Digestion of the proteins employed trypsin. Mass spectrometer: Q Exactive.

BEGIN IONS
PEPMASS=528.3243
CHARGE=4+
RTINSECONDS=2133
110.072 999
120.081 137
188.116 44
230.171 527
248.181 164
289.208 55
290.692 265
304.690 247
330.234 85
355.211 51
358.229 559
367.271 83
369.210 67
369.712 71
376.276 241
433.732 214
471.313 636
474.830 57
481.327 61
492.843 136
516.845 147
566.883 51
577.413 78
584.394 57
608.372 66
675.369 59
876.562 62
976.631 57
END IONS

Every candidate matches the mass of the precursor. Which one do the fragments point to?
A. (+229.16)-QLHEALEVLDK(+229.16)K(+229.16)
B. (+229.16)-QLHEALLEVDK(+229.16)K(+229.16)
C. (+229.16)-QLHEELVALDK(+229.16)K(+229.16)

C
b and y ions with a match: 8 for A, 7 for B and 10 for C.

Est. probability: 99%
Annotation: 376.276 [y1], 367.271 [y2^2], 481.327 [y4^2], 516.845 [y5^2], 358.229 [b1], 471.313 [b2], 608.372 [b3], 304.690 [b3^2], 369.210 [b4^2], 433.732 [b5^2], 330.234 [a1], 110.072 [immonium H], 230.171 [whole tag]